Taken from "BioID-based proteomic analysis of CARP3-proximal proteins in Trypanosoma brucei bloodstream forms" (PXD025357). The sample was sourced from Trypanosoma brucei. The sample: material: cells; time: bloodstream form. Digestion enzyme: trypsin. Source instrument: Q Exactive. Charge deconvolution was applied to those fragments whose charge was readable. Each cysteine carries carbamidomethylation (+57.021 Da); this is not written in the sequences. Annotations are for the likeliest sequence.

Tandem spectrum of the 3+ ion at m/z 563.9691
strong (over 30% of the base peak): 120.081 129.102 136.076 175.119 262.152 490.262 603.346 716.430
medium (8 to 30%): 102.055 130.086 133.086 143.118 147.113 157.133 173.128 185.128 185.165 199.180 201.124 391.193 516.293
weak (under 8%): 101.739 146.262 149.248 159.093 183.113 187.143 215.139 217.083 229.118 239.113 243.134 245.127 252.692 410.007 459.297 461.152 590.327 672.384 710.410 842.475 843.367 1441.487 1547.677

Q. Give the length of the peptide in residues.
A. 15 amino acid residues.

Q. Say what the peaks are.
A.
* 175.12 = y1
* 262.15 = y2
* 391.19 = y3
* 490.26 = y4
* 603.35 = y5
* 716.43 = y6
* 201.12 = b2
* 245.13 = y2-NH3
* 183.11 = b2-H2O
* 843.37 = b8-H2O
* 173.13 = a2
* 217.08 = internal-SE
* 229.12 = internal-DL
* 461.15 = internal-SEED
* 102.06 = E immonium

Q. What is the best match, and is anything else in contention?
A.
  LSEEDLSSLILVESR: 99%

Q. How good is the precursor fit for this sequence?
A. Theoretical m/z 563.9684; mass error +1.3 ppm.

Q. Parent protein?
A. Post-transcriptional regulator MKT1 (MKT1, Q587E3), residues 236 to 250.

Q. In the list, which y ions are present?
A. y1, y2, y3, y4, y5 and y6.